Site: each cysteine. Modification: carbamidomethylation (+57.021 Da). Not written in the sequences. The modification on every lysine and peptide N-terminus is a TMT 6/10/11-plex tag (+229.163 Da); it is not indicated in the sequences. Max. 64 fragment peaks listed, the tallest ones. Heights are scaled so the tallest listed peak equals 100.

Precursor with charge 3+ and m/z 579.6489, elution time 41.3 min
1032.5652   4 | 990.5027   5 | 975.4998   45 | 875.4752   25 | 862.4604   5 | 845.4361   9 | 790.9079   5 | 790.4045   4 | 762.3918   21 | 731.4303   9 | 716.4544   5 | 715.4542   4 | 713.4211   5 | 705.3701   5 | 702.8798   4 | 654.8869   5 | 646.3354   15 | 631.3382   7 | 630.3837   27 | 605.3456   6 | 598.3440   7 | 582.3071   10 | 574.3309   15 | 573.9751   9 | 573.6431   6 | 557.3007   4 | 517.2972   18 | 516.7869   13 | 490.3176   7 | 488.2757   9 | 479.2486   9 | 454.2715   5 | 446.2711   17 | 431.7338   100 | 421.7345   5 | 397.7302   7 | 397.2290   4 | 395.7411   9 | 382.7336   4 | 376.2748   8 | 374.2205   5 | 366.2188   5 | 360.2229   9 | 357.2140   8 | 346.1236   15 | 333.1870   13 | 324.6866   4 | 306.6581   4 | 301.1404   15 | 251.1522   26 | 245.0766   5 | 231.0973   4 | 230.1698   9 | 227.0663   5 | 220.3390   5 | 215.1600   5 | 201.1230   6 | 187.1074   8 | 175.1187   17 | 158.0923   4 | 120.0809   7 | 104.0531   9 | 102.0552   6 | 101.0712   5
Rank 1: RDFVDLGMQIASR (99%)
Modifications: only the fixed ones
Precursor mass error: +0.4 ppm
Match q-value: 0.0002
Stretches of unproven order: R1-D2, A11-S12
Matched peaks: 431.7338: b_5^2; 251.1522: b_2^2; 875.4752: y_8; 762.3918: y_7; 175.1187: y_1; 446.2711: y_4; 646.3354: b_9^2; 574.3309: y_5; 516.7869: b_7^2; 333.1870: y_3; 582.3071: b_8^2; 104.0531: imm(M); 488.2757: b_6^2; 230.1698: whole tag; 573.9751: precursor-17^3; 845.4361: b_5-17; 120.0809: imm(F); 631.3382: b_3-17; 573.6431: precursor-18^3; 862.4604: b_5; 990.5027: y_9; 374.2205: b_4^2; 705.3701: y_6; 101.0712: imm(Q); 702.8798: b_10^2; 158.0923: y_1-17; 1032.5652: b_7; 324.6866: b_3^2; 557.3007: y_5-17

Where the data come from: The material is from Oceanidesulfovibrio marinus. Sample conditions: run type: fraction series; strain: CS1; material: cells. Digestion enzyme: trypsin. Spectra were acquired by HCD fragmentation; the instrument was Q Exactive Plus.